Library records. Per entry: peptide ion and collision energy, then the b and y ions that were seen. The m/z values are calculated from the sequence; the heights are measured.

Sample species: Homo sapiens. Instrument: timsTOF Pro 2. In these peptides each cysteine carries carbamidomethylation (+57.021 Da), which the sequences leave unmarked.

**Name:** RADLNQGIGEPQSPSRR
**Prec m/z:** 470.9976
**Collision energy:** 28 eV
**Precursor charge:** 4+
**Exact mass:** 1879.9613
<507.260, 1000> [y9²⁺]
<414.228, 826> [y7²⁺]
<570.299, 490> [b5]
<343.172, 445> [b3]
<456.257, 383> [b4]
<755.379, 374> [b7]
<592.313, 336> [y11²⁺]
<349.683, 188> [b6²⁺]
<730.395, 133> [y6]
<515.305, 128> [y4]
<563.802, 122> [y10²⁺]
<656.342, 119> [y12²⁺]
<827.448, 117> [y7]
<378.193, 115> [b7²⁺]
<602.337, 115> [y5]
<713.363, 115> [y13²⁺]
<365.701, 104> [y6²⁺]
<228.146, 102> [b2]
<478.749, 93> [y8²⁺]
<640.323, 82> [b12²⁺]
<463.246, 80> [b9²⁺]
<331.220, 65> [y2]
<698.358, 63> [b6]
<827.419, 62> [y15²⁺]
<258.156, 61> [y4²⁺]
<418.252, 58> [y3]
<1013.512, 30> [y9]
<285.653, 11> [b5²⁺]

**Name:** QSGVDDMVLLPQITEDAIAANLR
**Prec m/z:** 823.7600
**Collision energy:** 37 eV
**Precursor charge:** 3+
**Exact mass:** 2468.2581
<544.320, 1000> [y5]
<762.923, 683> [y14²⁺]
<945.435, 661> [b9]
<1073.559, 648> [y10]
<657.404, 623> [y6]
<843.468, 562> [y8]
<602.242, 532> [b6]
<972.511, 438> [y9]
<992.033, 395> [y18²⁺]
<706.381, 391> [y13²⁺]
<402.246, 335> [y3]
<537.283, 318> [y10²⁺]
<733.282, 313> [b7]
<1058.519, 309> [b10]
<1186.643, 309> [y11]
<422.238, 301> [y8²⁺]
<473.283, 275> [y4]
<832.351, 266> [b8]
<487.215, 249> [b5]
<728.441, 206> [y7]
<1411.754, 133> [y13]
<1283.630, 39> [b12]

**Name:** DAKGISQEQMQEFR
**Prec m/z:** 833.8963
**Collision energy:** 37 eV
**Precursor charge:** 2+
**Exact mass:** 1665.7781
<315.166, 1000> [b3]
<572.304, 697> [b6]
<1295.605, 656> [y10]
<838.388, 623> [y6]
<322.187, 615> [y2]
<485.272, 606> [b5]
<710.329, 606> [y5]
<579.289, 598> [y4]
<451.230, 590> [y3]
<1182.521, 582> [y9]
<957.464, 524> [b9]
<1352.626, 492> [y11]
<372.188, 467> [b4]
<700.362, 402> [b7]
<829.405, 402> [b8]
<1095.489, 402> [y8]
<967.430, 344> [y7]
<1088.504, 205> [b10]
<1345.605, 172> [b12]

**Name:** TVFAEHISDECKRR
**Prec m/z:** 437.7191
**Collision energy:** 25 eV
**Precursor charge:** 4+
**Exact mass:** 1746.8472
<532.269, 1000> [y8²⁺]
<374.698, 943> [y5²⁺]
<475.727, 810> [y7²⁺]
<665.320, 535> [y10²⁺]
<700.839, 522> [y11²⁺]
<774.373, 278> [y12²⁺]
<230.161, 274> [y3²⁺]
<600.799, 247> [y9²⁺]
<1063.531, 207> [y8]
<310.176, 201> [y4²⁺]
<950.447, 164> [y7]
<685.330, 161> [b6]
<619.346, 154> [y4]
<459.315, 151> [y3]
<748.388, 40> [y5]
<432.211, 30> [y6²⁺]

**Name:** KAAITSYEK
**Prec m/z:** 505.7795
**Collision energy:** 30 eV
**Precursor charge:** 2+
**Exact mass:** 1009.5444
<627.298, 1000> [y5]
<811.420, 850> [y7]
<276.155, 534> [y2]
<882.457, 453> [y8]
<526.251, 437> [y4]
<864.446, 401> [b8]
<384.261, 371> [b4]
<572.340, 365> [b6]
<740.383, 296> [y6]
<485.308, 277> [b5]
<439.219, 248> [y3]
<735.404, 244> [b7]
<271.176, 36> [b3]

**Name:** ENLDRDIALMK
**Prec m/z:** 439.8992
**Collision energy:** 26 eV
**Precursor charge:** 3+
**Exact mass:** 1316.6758
<537.802, 1000> [y9²⁺]
<278.153, 782> [y2]
<594.824, 386> [y10²⁺]
<391.237, 382> [y3]
<462.274, 354> [y4]
<423.747, 296> [y7²⁺]
<586.292, 293> [b10²⁺]
<856.416, 293> [b7]
<575.359, 282> [y5]
<481.260, 268> [y8²⁺]
<464.230, 207> [b8²⁺]
<927.453, 204> [b8]
<743.332, 171> [b6]
<690.385, 150> [y6]
<244.093, 129> [b2]
<961.514, 64> [y8]

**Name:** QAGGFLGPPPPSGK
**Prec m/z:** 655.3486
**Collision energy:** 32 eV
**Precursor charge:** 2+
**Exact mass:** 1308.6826
<679.377, 1000> [y7]
<485.272, 626> [y5]
<736.399, 596> [y8]
<728.373, 578> [b8]
<582.325, 458> [y6]
<574.298, 369> [b6]
<922.478, 324> [b10]
<631.320, 293> [b7]
<461.214, 280> [b5]
<1110.594, 280> [y12]
<1163.584, 244> [b13]
<849.483, 236> [y9]
<314.146, 227> [b4]
<825.425, 222> [b9]
<1053.573, 200> [y11]
<996.551, 156> [y10]
<1181.631, 102> [y13]
<388.219, 93> [y4]

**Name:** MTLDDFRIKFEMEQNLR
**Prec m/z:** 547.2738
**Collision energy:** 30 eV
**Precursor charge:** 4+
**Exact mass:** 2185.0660
<805.927, 1000> [y12²⁺]
<863.441, 979> [y13²⁺]
<698.850, 908> [b11²⁺]
<530.305, 867> [y4]
<920.954, 735> [y14²⁺]
<1066.499, 694> [y8]
<790.388, 673> [y6]
<659.347, 643> [y5]
<402.246, 521> [y3]
<977.496, 521> [y15²⁺]
<654.342, 479> [y10²⁺]
<919.430, 418> [y7]
<732.393, 408> [y11²⁺]
<1194.594, 316> [y9]

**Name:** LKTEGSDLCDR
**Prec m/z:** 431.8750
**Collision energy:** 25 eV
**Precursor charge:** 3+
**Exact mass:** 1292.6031
<450.177, 1000> [y3]
<563.261, 295> [y4]
<590.767, 226> [y10²⁺]
<678.288, 171> [y5]
<765.320, 158> [y6]
<529.298, 145> [b5]
<951.384, 137> [y8]
<822.341, 120> [y7]
<290.146, 117> [y2]
<616.330, 115> [b6]
<343.234, 99> [b3]
<731.357, 69> [b7]

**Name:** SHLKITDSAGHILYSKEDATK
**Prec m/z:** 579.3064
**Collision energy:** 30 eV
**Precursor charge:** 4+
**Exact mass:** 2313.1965
<338.182, 1000> [b3]
<652.846, 880> [y11²⁺]
<778.394, 789> [y7]
<716.875, 732> [y13²⁺]
<574.296, 690> [b11²⁺]
<584.316, 641> [y10²⁺]
<680.409, 563> [b6]
<630.838, 556> [b12²⁺]
<812.428, 535> [b15²⁺]
<687.380, 521> [b13²⁺]
<924.971, 500> [y17²⁺]
<563.267, 465> [y5]
<941.457, 465> [y8]
<398.222, 458> [b7²⁺]
<225.098, 451> [b2]
<681.357, 451> [y12²⁺]
<882.468, 451> [b8]
<760.391, 437> [y14²⁺]
<691.362, 416> [y6]
<319.198, 352> [y3]
<795.436, 352> [b7]
<1054.542, 310> [y9]
<466.277, 289> [b4]
<346.185, 282> [y6²⁺]
<434.225, 239> [y4]
<1010.527, 239> [b10]
<1147.585, 77> [b11]

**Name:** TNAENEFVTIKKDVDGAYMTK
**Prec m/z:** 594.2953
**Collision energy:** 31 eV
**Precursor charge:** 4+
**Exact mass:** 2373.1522
<735.387, 1000> [y13²⁺]
<628.321, 632> [y11²⁺]
<542.264, 626> [y4]
<379.201, 522> [y3]
<564.274, 484> [y10²⁺]
<785.350, 478> [y7]
<1044.520, 478> [y18²⁺]
<858.455, 471> [y15²⁺]
<979.998, 471> [y17²⁺]
<806.332, 465> [b7]
<659.263, 439> [b6]
<784.921, 406> [y14²⁺]
<999.445, 400> [y9]
<1127.540, 323> [y10]
<416.178, 277> [b4]
<884.418, 277> [y8]
<670.323, 219> [y6]
<1119.532, 206> [b10]